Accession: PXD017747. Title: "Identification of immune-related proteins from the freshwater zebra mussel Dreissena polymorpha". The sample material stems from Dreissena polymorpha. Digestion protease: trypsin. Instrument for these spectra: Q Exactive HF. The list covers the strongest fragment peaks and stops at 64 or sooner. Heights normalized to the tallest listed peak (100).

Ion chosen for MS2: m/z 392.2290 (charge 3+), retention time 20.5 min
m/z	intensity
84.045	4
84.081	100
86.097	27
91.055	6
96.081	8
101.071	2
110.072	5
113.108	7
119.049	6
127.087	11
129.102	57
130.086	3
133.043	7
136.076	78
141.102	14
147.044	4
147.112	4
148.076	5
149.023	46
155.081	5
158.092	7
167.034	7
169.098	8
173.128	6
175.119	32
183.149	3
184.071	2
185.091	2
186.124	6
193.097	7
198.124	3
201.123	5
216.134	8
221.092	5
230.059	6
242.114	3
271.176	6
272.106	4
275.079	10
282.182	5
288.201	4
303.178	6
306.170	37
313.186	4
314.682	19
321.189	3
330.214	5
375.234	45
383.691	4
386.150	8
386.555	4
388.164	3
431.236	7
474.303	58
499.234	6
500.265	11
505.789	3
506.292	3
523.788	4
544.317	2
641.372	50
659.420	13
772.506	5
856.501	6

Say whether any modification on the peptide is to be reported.
Yes. Mods: carbamidomethylation on C2 and carbamidomethylation on K5.

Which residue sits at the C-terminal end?
Arginine, R.

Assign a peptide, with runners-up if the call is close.
#1 KC(+57.02)NLK(+57.02)VSIR (prob. 0.90)

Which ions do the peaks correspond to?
{"imm(K-NH3)": 84.081, "y4": 474.303, "y3": 375.234, "y1": 175.119, "imm(L/I)": 86.097, "y5": 659.420, "b3-NH3": 386.150, "imm(C(cam))": 133.043, "y1-NH3": 158.092, "b4-NH3": 499.234, "y2-NH3": 271.176, "y5++": 330.214, "y6": 772.506, "b2-NH3": 272.106, "parent-NH3+++": 386.555, "y2": 288.201, "y8++": 523.788, "internal C(+57.02)NL": 388.164}

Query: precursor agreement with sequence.
Computed m/z 392.2290, giving 0.0 ppm error.